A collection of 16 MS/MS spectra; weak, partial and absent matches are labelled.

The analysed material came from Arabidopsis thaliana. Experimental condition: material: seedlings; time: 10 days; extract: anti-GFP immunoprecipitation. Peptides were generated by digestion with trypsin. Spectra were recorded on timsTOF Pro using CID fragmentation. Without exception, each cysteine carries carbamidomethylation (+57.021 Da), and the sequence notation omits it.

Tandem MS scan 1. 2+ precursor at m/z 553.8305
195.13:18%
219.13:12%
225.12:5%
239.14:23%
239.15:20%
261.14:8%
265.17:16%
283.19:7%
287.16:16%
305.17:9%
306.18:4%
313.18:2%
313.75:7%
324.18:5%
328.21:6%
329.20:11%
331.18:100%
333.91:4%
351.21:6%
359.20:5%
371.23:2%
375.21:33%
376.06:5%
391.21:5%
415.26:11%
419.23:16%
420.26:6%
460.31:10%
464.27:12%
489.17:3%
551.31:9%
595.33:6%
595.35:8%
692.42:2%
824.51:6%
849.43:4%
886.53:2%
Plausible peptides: unknown

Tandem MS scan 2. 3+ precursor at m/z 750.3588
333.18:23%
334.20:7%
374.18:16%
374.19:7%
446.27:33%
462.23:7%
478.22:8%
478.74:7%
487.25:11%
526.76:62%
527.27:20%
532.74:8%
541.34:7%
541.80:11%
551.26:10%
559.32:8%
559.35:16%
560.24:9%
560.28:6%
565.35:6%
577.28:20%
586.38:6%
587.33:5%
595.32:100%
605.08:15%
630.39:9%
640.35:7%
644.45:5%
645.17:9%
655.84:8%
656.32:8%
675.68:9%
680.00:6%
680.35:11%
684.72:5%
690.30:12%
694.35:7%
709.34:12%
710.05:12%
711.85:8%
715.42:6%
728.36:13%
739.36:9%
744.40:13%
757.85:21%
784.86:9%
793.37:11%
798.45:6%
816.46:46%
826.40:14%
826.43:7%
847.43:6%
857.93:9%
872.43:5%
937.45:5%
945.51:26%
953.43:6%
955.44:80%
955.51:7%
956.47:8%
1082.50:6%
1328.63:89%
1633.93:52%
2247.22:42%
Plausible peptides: no reliable match

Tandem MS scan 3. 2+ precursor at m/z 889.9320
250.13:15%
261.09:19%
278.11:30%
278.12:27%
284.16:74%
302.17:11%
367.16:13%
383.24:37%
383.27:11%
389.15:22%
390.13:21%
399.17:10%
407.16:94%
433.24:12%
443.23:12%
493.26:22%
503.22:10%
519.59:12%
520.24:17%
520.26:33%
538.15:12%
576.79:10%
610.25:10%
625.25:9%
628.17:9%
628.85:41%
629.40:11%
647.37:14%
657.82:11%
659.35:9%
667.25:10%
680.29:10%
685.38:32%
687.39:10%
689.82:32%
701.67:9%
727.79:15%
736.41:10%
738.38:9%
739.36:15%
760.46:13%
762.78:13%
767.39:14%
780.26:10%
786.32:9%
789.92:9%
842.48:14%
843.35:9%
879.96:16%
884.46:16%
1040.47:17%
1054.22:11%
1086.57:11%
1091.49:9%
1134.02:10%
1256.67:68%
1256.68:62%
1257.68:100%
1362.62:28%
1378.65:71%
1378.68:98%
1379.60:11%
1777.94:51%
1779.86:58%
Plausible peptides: no peptide assigned

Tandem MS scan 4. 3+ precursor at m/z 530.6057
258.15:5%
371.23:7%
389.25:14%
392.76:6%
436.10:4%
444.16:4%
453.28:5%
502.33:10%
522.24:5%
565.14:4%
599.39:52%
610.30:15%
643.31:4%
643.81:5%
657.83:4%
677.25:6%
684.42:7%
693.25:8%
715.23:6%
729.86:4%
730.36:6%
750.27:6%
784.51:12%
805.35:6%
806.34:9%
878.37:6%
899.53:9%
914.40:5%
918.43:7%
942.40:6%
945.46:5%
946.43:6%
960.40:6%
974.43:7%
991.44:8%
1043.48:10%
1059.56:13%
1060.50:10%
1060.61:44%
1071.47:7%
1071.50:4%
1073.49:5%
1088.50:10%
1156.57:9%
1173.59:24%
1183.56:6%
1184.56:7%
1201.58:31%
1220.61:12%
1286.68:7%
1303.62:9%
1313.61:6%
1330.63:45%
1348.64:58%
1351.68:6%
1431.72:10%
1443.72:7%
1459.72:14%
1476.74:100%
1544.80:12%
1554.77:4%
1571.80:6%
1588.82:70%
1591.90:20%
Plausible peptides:
#1 LKEVESREDDLTR, probability 35%
#2 something else, probability 65%
Matched peaks: 1476.74 [y12]; 1348.64 [y11]; 1330.63 [y11-H2O]; 1201.58 [b10]; 610.30 [y10 2+]; 1459.72 [y12-NH3]; 371.23 [b3]; 1184.56 [b10-NH3]; 1183.56 [b10-H2O]; 730.36 [y12-NH3 2+]; 453.28 [b4-NH3]; 729.86 [y12-H2O 2+]; 657.83 [b11 2+]

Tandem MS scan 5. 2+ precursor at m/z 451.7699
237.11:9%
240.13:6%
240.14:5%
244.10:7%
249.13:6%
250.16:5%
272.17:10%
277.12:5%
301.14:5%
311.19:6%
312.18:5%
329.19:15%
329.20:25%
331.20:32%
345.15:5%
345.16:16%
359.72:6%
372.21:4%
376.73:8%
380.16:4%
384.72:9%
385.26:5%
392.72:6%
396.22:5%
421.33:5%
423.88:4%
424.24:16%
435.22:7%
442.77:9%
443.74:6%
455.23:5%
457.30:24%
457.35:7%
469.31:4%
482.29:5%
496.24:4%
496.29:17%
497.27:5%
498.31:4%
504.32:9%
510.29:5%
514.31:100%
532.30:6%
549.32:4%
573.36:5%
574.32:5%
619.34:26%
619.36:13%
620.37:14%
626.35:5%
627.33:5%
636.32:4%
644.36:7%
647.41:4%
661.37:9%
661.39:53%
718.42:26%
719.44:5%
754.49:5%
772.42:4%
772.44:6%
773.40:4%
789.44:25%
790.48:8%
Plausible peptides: no peptide assigned

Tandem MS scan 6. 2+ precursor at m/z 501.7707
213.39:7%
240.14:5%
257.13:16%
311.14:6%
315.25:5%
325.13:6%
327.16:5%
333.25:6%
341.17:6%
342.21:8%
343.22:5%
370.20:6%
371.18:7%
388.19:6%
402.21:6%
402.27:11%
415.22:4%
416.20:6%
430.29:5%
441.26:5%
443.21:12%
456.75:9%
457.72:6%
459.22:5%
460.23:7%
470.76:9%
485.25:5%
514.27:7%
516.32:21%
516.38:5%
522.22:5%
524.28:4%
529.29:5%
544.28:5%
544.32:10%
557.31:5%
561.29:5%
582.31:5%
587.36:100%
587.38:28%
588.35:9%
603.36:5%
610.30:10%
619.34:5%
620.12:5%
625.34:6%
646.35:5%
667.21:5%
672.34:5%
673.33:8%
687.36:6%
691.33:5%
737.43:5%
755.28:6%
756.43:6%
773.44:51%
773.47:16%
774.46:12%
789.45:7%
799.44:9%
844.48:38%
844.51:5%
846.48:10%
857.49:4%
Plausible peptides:
#1 GTAWANAIAK, probability 85%
#2 something else, probability 15%
Matched peaks: 587.36 [y6]; 773.44 [y7]; 844.48 [y8]; 516.32 [y5]; 257.13 [internal-ANA]; 443.21 [internal-AWAN]; 402.27 [y4]; 416.20 [b4]; 756.43 [y7-NH3]

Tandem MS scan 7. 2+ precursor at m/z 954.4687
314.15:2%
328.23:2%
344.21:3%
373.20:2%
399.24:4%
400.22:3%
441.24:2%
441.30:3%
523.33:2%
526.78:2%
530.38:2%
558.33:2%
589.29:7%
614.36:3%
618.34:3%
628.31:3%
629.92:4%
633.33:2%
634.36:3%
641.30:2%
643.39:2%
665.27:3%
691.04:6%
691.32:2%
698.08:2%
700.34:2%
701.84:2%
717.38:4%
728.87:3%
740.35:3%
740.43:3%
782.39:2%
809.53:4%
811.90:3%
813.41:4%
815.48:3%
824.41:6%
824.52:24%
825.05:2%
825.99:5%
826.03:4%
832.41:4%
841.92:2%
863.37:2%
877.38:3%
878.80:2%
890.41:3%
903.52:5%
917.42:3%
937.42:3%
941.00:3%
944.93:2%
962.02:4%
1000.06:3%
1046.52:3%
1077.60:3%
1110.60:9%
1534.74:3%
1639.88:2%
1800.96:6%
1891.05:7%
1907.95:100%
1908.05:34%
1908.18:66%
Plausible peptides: unidentified

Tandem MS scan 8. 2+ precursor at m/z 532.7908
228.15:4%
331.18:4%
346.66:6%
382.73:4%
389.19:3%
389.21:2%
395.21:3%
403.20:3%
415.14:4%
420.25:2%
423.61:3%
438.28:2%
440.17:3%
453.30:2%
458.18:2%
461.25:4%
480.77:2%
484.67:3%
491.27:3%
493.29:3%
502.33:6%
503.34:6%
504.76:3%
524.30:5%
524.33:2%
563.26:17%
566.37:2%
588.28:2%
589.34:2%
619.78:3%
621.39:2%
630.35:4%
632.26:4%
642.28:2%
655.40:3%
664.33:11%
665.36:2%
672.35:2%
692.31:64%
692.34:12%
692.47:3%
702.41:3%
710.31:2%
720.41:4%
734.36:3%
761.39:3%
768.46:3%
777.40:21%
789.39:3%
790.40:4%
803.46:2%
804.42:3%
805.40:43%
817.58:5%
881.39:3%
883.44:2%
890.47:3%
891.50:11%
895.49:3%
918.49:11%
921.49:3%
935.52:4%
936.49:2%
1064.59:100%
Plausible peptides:
#1 ERYNELLK, probability 30%
#2 something else, probability 70%
Matched peaks: 1064.59 [precursor]; 692.31 [b5]; 805.40 [b6]; 777.40 [a6]; 563.26 [b4]; 918.49 [b7]; 502.33 [y4]; 935.52 [y7]; 403.20 [b6 2+]

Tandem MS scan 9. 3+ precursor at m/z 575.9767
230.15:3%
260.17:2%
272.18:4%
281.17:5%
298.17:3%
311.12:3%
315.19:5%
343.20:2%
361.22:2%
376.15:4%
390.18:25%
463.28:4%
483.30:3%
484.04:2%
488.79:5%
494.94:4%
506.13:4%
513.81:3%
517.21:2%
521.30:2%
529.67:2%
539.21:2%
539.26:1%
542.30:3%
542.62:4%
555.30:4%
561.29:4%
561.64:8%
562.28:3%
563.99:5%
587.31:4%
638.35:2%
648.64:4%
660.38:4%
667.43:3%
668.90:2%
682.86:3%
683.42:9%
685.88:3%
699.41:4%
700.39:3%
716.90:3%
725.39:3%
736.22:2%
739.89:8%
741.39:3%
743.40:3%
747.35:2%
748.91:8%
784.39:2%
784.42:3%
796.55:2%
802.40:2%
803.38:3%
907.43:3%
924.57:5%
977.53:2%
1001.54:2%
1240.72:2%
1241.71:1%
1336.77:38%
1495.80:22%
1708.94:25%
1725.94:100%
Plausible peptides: unidentified

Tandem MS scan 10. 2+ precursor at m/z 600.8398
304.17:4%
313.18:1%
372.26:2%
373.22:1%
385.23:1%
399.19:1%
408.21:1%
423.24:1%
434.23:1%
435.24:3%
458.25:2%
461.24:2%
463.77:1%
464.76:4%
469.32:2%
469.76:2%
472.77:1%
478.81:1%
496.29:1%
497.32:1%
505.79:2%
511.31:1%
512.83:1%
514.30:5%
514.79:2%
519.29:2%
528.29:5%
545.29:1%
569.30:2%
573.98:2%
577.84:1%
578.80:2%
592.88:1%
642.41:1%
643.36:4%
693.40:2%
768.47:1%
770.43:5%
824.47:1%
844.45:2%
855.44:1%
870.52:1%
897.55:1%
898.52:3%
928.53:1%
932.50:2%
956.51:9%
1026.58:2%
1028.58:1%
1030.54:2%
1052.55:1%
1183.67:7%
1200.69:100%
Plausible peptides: unidentified

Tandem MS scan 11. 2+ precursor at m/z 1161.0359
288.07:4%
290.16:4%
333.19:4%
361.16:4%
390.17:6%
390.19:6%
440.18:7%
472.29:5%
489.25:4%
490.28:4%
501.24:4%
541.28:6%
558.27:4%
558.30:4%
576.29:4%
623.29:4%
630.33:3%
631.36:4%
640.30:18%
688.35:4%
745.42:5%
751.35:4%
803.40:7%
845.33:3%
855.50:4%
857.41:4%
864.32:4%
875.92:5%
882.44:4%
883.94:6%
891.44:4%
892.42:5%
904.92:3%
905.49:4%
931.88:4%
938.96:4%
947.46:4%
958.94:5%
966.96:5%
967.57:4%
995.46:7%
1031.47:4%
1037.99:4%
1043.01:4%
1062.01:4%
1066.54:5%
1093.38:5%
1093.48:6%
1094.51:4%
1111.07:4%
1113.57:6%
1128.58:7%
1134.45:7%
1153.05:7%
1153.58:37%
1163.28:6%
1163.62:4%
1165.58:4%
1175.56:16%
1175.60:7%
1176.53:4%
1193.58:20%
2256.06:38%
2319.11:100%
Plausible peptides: no peptide assigned

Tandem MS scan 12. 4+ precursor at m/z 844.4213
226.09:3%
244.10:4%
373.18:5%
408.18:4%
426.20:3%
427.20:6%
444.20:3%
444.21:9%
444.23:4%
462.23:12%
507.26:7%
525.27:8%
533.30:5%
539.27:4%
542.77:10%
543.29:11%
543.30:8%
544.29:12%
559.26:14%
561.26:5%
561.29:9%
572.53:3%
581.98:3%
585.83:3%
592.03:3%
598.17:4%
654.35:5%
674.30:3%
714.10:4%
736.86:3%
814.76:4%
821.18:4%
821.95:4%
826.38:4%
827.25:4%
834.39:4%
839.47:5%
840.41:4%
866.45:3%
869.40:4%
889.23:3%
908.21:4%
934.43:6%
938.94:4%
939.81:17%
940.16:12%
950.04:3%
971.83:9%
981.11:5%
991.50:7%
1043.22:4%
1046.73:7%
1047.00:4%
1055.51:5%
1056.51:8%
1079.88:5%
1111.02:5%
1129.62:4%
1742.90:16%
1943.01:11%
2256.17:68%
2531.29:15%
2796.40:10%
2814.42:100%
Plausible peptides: no confident match

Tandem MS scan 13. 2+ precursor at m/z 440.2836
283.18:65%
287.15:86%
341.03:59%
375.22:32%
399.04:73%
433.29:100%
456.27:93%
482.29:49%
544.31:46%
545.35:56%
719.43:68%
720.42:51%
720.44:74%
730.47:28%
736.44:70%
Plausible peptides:
#1 RIKHGIR, probability 60%
#2 something else, probability 40%
Matched peaks: 482.29 [y4]

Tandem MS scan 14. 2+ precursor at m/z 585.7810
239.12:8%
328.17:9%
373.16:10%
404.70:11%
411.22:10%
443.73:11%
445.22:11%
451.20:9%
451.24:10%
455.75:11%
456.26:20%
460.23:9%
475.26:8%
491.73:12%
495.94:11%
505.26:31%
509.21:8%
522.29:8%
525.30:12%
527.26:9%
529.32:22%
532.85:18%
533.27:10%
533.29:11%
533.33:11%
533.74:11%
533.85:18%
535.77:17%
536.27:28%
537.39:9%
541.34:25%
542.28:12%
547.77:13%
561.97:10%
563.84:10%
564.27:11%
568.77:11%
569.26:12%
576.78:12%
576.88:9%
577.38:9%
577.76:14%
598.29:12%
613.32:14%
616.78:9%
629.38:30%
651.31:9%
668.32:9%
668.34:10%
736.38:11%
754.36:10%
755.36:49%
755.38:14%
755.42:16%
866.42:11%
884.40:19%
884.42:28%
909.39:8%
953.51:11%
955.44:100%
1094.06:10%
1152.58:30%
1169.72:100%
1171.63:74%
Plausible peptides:
#1 SKAESYGICR, probability 95%
Matched peaks: 955.44 [y8]; 755.36 [y6]; 505.26 [y4]; 884.40 [y7]; 576.78 [precursor-H2O 2+]; 542.28 [y9 2+]; 533.27 [y9-H2O 2+]; 668.32 [y5]; 651.31 [y5-NH3]

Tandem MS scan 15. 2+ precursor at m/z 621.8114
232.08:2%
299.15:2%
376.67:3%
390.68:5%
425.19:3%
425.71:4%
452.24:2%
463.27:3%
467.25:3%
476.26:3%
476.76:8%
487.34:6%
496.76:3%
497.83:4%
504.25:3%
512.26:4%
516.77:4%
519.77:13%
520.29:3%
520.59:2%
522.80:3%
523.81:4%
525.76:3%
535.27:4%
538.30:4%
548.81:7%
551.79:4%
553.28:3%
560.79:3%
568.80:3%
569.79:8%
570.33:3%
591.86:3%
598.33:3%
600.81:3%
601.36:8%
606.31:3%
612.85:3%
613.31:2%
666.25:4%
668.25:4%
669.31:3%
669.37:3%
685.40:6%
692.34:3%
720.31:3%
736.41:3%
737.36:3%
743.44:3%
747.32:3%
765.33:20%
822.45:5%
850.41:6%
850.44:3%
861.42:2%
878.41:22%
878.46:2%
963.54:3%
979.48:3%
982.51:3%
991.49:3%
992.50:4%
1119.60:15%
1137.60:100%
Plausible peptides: unassigned

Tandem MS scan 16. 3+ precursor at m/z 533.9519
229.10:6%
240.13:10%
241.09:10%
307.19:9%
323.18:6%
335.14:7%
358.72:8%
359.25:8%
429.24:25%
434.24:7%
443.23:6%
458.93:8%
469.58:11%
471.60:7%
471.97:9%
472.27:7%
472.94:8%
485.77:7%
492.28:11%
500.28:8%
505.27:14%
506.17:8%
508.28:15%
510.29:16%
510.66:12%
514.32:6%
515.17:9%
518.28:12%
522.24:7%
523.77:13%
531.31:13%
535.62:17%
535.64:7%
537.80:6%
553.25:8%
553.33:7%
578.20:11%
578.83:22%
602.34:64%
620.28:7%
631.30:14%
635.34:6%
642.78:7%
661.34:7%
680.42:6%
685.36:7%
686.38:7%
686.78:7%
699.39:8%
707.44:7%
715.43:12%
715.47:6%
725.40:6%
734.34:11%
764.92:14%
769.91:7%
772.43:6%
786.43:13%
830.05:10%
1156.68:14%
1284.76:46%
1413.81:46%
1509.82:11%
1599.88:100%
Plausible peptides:
#1 ADEKGREVLAEQVR, probability 90%
Matched peaks: 1599.88 [precursor]; 602.34 [y5]; 1284.76 [y11]; 1413.81 [y12]; 764.92 [y13 2+]; 715.43 [y6]; 472.27 [y8 2+]; 443.23 [b8 2+]